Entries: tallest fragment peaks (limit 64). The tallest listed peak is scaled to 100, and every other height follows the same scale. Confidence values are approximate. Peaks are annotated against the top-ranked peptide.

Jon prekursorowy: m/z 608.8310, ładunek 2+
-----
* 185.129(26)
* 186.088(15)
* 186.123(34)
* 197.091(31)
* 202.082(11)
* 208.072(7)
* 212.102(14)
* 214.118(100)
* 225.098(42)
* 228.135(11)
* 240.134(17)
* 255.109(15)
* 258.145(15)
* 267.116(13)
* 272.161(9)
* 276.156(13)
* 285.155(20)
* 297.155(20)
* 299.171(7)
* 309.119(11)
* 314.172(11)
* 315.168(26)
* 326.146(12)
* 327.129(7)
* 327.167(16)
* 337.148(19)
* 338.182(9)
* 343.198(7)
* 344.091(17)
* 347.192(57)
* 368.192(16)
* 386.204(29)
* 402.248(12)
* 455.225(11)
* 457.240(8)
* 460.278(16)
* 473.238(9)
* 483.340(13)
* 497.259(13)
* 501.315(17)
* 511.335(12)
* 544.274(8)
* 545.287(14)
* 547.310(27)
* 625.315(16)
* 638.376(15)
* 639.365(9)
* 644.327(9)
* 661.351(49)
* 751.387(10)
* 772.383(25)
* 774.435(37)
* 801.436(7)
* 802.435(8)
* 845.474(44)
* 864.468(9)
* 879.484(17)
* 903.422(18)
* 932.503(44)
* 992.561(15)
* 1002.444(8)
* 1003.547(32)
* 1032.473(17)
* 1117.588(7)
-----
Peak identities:
AI internal	185.129
NA internal	186.088
a2	186.123
b2-17	197.091
NS internal	202.082
b2	214.118
IN internal	228.135
y2-18	258.145
SAI internal	272.161
y2	276.156
b3	285.155
INS-18 internal	297.155
AIN internal	299.171
IAE internal	314.172
INS internal	315.168
ASAI internal	343.198
y3	347.192
SAIN internal	386.204
y4	460.278
y5	547.310
y6-17	644.327
y6	661.351
y7	774.435
y8	845.474
y9	932.503
y10	1003.547
y11	1117.588
Suggested sequence: VNASAINSIAEK 0.99
Molecular formula: C51H89N15O19 | Share of listed intensity explained: 58% | Bond coverage: 10 of 11 | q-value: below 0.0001 | Protein's organism: Leishmania mexicana | Stretches of unproven order: E11-K12

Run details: The sample is from Leishmania mexicana MHOM/GT/2001/U1103. Experimental condition: strain: MHOM/GT/2001/U1103 Cas9 T7; material: flagellar skeletons (axonemes) of promastigotes; genotype: parental (Cas9 T7); extract: detergent- and salt-insoluble flagellar skeleton fraction. Proteolysis: trypsin. Measured on Q Exactive (HCD).